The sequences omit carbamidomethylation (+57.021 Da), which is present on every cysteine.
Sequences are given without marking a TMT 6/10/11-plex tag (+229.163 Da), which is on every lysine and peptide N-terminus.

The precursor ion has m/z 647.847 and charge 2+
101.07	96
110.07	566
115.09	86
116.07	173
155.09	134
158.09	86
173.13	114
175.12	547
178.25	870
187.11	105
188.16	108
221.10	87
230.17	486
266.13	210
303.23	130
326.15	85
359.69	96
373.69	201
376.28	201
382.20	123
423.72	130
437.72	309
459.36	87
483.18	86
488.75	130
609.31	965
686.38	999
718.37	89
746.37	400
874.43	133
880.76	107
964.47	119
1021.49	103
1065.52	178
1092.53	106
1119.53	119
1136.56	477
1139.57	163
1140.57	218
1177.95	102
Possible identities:
1. TYDHQFVR | very high
Chemical formula: C56[13C]4H88N15[15N]O16; Backbone bonds with an ion: 6 of 7; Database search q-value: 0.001; From protein: Major facilitator superfamily MFS_1 (Dhaf_3169, B8G1D9); Protein's organism: Desulfitobacterium hafniense; Measured neutral mass: 1293.679 Da
Peak assignments:
101.07	96 imm(Q)
110.07	566 imm(H)
115.09	86 ?
116.07	173 ?
155.09	134 ?
158.09	86 y1-NH3
173.13	114 ?
175.12	547 y1
178.25	870 ?
187.11	105 ?
188.16	108 ?
221.10	87 ?
230.17	486 tag ion
266.13	210 int. HQ
303.23	130 a1
326.15	85 ?
359.69	96 ?
373.69	201 b4++
376.28	201 ?
382.20	123 ?
423.72	130 ?
437.72	309 b5++
459.36	87 ?
483.18	86 ?
488.75	130 ?
609.31	965 b3
686.38	999 y5
718.37	89 ?
746.37	400 b4
874.43	133 b5
880.76	107 ?
964.47	119 y7
1021.49	103 b6
1065.52	178 ?
1092.53	106 ?
1119.53	119 ?
1136.56	477 ?
1139.57	163 ?
1140.57	218 ?
1177.95	102 ?

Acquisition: Source species: Desulfitobacterium hafniense DCB-2. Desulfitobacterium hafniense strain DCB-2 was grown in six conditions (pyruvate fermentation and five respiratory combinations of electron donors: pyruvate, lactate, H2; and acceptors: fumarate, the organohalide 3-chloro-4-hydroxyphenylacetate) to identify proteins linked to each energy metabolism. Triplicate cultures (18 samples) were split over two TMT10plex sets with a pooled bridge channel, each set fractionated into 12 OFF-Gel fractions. Conditions of this sample: strain: DCB-2; material: cells; extract: OFF-Gel peptide fraction; fraction: 09. Enzymatic digestion was performed using trypsin. Note that the data were acquired on Orbitrap Fusion Lumos with HCD fragmentation.